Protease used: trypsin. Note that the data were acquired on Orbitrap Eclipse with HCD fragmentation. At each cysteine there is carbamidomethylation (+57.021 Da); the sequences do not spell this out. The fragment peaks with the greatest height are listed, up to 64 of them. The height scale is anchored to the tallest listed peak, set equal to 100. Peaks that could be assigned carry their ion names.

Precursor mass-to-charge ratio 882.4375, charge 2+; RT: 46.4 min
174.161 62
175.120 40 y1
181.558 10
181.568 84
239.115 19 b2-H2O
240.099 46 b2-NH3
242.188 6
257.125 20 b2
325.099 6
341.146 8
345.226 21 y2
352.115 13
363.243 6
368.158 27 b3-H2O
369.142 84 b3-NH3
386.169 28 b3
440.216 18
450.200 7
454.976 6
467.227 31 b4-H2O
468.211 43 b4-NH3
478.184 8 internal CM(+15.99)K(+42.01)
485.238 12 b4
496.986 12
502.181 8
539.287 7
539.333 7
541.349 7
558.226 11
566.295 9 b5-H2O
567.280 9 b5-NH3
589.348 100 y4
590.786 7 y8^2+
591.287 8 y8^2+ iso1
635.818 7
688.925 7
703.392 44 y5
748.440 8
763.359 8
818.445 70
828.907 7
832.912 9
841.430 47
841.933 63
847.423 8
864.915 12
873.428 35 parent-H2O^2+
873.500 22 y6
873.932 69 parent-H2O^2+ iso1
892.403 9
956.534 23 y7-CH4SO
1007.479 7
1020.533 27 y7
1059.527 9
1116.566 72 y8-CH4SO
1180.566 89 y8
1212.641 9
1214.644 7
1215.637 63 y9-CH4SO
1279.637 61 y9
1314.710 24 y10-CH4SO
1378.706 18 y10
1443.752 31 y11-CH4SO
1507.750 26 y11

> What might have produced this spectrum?
QQEVVCM(+15.99)K(+42.01)NPFK(+42.01)R
Est. probability: 90%